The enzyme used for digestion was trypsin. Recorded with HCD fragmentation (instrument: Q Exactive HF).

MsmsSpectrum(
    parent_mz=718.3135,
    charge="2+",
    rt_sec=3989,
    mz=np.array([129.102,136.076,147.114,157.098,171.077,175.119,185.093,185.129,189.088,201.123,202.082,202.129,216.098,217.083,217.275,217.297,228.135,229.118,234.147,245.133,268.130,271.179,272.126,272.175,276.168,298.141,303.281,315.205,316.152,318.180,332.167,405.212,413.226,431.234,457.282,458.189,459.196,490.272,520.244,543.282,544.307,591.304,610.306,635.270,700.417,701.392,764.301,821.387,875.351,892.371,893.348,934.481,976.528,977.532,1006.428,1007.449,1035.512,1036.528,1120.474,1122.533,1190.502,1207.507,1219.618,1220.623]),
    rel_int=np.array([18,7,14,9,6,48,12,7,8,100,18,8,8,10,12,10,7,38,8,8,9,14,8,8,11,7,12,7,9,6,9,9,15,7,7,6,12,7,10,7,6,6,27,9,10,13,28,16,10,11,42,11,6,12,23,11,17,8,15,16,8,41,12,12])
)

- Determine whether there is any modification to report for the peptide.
  Yes. Modification entry: deamidation on N8.

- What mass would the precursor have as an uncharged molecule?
  It comes to 1434.612 Da, via (m/z − 1.00728) × 2.

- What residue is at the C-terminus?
  Arginine (R)

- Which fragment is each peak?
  {"175.119": "y1", "276.168": "y2", "405.212": "y3", "520.244": "y4", "635.270": "y5", "764.301": "y6", "893.348": "y7", "1006.428": "y8", "1120.474": "y9", "1207.507": "y10", "229.118": "b2", "316.152": "b3", "543.282": "b5", "875.351": "y7-H2O", "1190.502": "y10-NH3", "298.141": "b3-H2O", "201.123": "a2", "202.082": "int SN", "228.135": "int NL", "202.129": "a2 isotope"}

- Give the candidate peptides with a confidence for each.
  DISNLEEN(deam)DETR
Posterior probability: 98%
Runners-up: none found

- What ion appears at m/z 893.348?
  At m/z 893.348 the ion is y7, which denotes the last 7 residues (EENDETR), charge 1+.

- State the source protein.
  Sodium-dependent neutral amino acid transporter SLC6A17 (SLC6A17, Q9H1V8), residues 663 to 674.

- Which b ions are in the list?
  b2, b3 and b5.